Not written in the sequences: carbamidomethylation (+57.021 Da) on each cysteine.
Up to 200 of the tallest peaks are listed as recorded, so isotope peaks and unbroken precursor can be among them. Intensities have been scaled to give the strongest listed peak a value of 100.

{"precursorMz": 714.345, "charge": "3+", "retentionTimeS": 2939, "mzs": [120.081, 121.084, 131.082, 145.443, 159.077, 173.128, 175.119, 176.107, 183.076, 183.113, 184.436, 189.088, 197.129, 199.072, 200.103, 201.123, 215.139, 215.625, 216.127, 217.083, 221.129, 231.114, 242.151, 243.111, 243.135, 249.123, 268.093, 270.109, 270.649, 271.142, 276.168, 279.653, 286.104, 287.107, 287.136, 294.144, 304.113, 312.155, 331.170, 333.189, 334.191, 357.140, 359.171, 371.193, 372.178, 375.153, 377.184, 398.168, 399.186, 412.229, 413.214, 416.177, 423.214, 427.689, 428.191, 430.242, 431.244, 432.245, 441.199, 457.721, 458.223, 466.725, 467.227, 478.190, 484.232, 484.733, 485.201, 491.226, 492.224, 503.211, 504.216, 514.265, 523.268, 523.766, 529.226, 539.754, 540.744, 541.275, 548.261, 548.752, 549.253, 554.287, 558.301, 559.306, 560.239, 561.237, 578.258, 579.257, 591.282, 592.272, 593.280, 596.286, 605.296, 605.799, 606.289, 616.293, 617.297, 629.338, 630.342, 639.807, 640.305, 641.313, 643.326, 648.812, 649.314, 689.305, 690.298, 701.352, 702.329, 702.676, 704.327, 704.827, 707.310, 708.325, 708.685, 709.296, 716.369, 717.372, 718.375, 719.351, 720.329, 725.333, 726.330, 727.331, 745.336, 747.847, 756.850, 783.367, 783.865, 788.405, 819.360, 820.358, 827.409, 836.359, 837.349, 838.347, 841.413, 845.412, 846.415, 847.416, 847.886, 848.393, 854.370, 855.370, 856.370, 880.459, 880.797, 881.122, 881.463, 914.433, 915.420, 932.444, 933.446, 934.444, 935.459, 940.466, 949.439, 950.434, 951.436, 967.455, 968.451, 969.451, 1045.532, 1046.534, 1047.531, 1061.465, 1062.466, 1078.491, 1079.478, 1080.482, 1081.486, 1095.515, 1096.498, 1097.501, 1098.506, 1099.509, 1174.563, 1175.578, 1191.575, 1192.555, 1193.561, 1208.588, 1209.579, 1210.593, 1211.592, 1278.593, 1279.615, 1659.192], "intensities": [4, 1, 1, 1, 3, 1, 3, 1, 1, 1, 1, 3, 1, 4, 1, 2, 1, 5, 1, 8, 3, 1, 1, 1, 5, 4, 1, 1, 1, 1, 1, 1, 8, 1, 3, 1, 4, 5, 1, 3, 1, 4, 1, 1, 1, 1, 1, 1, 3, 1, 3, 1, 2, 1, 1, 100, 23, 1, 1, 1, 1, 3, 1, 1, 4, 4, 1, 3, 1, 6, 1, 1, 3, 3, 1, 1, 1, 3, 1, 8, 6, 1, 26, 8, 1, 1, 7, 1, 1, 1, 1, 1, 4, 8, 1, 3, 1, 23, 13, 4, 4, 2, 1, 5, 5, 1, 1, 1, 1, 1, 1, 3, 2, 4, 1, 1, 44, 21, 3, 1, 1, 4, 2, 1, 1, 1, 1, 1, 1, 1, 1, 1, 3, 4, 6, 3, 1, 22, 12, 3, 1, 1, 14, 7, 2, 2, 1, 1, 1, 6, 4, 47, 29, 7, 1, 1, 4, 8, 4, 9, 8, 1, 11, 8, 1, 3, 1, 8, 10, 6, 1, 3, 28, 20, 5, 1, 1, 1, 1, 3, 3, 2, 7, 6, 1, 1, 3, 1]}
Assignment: FTQNSFELQ(deam)ISESAQPGTR
Confidence: very strong
Lower-ranked matches: n/a
PTMs: deamidation on Q9; Calculated monoisotopic mass: 2140.0073 Da; Matched intensity: 82%; Bonds covered: 17 of 18; Observed mass: 2140.013 Da; Residues whose order the peaks leave open: F1-T2
Fragment ions: 120.081 = immonium F; 121.084 = immonium F iso1; 131.082 = internal SA-CO; 159.077 = internal SA; 173.128 = internal IS-CO; 175.119 = y1; 183.113 = internal IS-H2O; 189.088 = internal SE-CO; 199.072 = internal SE-H2O; 200.103 = internal AQ; 201.123 = internal IS; 215.139 = internal EL-CO; 215.625 = y4++; 216.127 = y4++ iso1; 217.083 = internal SE; 221.129 = a2; 231.114 = b2-H2O; 243.111 = internal QN; 243.135 = internal EL; 249.123 = b2; 270.649 = y5-H2O++; 271.142 = y5-NH3++; 276.168 = y2; 279.653 = y5++; 286.104 = internal SES-H2O; 287.107 = internal SES-H2O iso1; 287.136 = internal SAQ; 304.113 = internal SES; 333.189 = y3; 334.191 = y3 iso1; 359.171 = b3-H2O; 372.178 = internal ELQ(deam); 375.153 = internal SESA; 377.184 = b3; 412.229 = y4-H2O; 413.214 = y4-NH3; 416.177 = internal ESAQ; 423.214 = y8++; 430.242 = y4; 431.244 = y4 iso1; 432.245 = y4 iso2; 457.721 = y9-H2O++; 458.223 = y9-H2O++ iso1; 466.725 = y9++; 467.227 = y9++ iso1; 491.226 = b4; 514.265 = y10-H2O++; 523.268 = y10++; 523.766 = y10++ iso1; 541.275 = y5-NH3; 558.301 = y5; 559.306 = y5 iso1; 578.258 = b5; 579.257 = b5 iso1; 629.338 = y6; 630.342 = y6 iso1; 707.310 = b6-H2O; 716.369 = y7; 717.372 = y7 iso1; 718.375 = y7 iso2; 725.333 = b6; 726.330 = b6 iso1; 727.331 = b6 iso2; 827.409 = y8-H2O; 836.359 = b7-H2O; 837.349 = b7-NH3; 838.347 = b7-NH3 iso1; 845.412 = y8; 846.415 = y8 iso1; 847.416 = y8 iso2; 854.370 = b7; 855.370 = b7 iso1; 856.370 = b7 iso2; 914.433 = y9-H2O; 915.420 = y9-NH3; 932.444 = y9; 933.446 = y9 iso1; 934.444 = y9 iso2; 949.439 = b8-H2O; 950.434 = b8-NH3; 951.436 = b8-NH3 iso1; 967.455 = b8; 968.451 = b8 iso1; 969.451 = b8 iso2; 1045.532 = y10; 1046.534 = y10 iso1; 1047.531 = y10 iso2; 1078.491 = b9-H2O; 1079.478 = b9-NH3; 1080.482 = b9-NH3 iso1; 1081.486 = b9-NH3 iso2; 1096.498 = b9; 1097.501 = b9 iso1; 1098.506 = b9 iso2; 1099.509 = b9 iso3; 1174.563 = y11; 1191.575 = b10-H2O; 1192.555 = b10-NH3; 1193.561 = b10-NH3 iso1; 1209.579 = b10; 1210.593 = b10 iso1; 1211.592 = b10 iso2; 1278.593 = b11-H2O

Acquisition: The biological source of the sample is Homo sapiens. Proteolysis was carried out with trypsin. Fragmentation by HCD.